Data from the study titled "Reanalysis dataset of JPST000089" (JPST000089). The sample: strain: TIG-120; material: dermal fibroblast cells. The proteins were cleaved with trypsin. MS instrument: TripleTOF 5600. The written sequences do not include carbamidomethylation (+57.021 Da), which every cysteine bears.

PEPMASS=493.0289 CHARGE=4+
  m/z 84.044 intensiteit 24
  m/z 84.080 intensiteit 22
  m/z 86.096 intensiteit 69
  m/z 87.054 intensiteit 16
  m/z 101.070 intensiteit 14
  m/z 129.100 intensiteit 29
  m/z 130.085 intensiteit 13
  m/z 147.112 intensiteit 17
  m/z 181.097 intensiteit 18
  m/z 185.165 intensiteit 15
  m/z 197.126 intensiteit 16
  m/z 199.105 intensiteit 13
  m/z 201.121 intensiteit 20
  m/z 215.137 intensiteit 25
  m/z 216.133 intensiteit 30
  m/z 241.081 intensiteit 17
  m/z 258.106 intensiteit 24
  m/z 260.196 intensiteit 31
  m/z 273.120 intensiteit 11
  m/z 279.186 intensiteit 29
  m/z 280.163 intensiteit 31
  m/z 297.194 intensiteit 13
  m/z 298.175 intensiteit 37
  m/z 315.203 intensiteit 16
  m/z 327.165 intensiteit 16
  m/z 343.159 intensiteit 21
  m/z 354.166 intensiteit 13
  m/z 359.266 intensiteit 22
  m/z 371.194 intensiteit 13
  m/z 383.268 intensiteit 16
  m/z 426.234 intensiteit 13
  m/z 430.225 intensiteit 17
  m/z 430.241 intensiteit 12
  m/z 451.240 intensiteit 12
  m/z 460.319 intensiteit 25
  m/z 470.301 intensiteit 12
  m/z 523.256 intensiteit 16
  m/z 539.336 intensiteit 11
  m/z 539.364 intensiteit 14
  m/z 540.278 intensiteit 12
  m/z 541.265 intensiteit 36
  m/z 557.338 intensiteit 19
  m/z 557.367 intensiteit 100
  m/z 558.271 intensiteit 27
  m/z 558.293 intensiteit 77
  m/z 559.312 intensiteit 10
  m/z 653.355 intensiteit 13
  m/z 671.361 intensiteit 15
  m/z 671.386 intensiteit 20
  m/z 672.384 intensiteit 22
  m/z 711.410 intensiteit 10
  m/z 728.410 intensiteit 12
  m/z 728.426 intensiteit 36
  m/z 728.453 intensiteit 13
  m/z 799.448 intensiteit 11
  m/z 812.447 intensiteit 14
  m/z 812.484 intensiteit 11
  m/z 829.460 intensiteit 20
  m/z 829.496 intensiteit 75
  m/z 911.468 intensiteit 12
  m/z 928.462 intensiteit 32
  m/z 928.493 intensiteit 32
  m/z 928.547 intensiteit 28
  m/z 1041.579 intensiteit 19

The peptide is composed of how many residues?
18 residues long.

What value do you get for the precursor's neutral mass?
Computed: 1968.086 Da. Method: (m/z − 1.00728) × 4.

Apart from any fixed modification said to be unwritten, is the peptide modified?
No, none.

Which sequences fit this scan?
- SKVDQIQEIVTGNPTVIK [0.99]

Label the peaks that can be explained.
  84.044 immonium E-H2O
  84.080 immonium K-NH3
  86.096 immonium L/I
  87.054 immonium N
  101.070 immonium Q
  130.085 y(1)-NH3+
  147.112 y(1)+
  199.105 b(2)-NH3+
  201.121 int VT
  216.133 b(2)+
  258.106 int QE
  260.196 y(2)+
  273.120 int TGN
  279.186 y(5)++
  297.194 b(3)-H2O+
  298.175 b(3)-NH3+
  315.203 b(3)+
  343.159 int VDQ
  359.266 y(3)+
  371.194 int IQE
  430.225 b(4)+
  460.319 y(4)+
  539.364 y(5)-H2O+
  540.278 b(5)-H2O+
  541.265 b(5)-NH3+
  557.367 y(5)+
  558.293 b(5)+
  653.355 b(6)-H2O+
  671.361 b(6)+
  711.410 y(7)-NH3+
  728.426 y(7)+
  812.447 y(8)-NH3+
  928.462 b(8)+
  928.547 y(9)+

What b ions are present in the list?
b2, b3, b4, b5, b6 and b8.

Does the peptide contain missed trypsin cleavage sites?
The peptide has 1, after K2.

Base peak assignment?
The ion at m/z 557.367 is y(5)+, corresponding to the last 5 residues (PTVIK), charge 1+.

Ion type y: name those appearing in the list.
y1, y2, y3, y4, y5, y7 and y9.